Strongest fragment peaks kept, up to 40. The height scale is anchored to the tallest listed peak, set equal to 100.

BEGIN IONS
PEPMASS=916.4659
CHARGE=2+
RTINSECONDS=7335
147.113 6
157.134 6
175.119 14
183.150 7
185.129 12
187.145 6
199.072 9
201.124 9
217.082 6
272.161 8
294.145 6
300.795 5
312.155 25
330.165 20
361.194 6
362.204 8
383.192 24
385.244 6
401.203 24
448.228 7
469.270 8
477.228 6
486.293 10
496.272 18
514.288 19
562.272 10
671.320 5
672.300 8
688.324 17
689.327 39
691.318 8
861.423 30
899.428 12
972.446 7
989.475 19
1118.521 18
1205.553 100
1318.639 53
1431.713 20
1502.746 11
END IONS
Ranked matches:
1. ESLALISEQGLENSWR | 99%
Mods: none
Formula: C79H126N22O28
Bond coverage: 13 of 15
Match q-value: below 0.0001
Source protein: Alanine--glyoxylate aminotransferase (Agxt, P09139)
Neutral mass: 1830.917 Da
Ions assigned:
175.119: y1
361.194: y2
448.228: y3
562.272: y4
691.318: y5
861.423: y7
989.475: y8
1118.521: y9
1205.553: y10
1318.639: y11
1431.713: y12
1502.746: y13
217.082: b2
330.165: b3
401.203: b4
514.288: b5
972.446: y8-NH3
199.072: b2-H2O
312.155: b3-H2O
383.192: b4-H2O
496.272: b5-H2O
486.293: a5
157.134: int. LA-CO
185.129: int. LA
201.124: int. SL
272.161: int. SLA
385.244: int. SLAL

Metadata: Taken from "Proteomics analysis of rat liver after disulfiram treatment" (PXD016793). The material is from Rattus norvegicus. The study asks how long-term dietary disulfiram changes the liver proteome in relation to its anti-obesity effects. Male Sprague-Dawley rats were fed standard diet alone or supplemented with a low or high dose of disulfiram for 12 weeks (8 per group). Livers were analysed by label-free proteomics. Recorded for this sample: strain: Sprague-Dawley; material: liver; treatment: disulfiram; dose: 100 mg/kg body weight; medium: standard diet; time: 12 weeks. Peptides were produced with trypsin as the protease. Mass spectrometer Q Exactive, fragmentation HCD.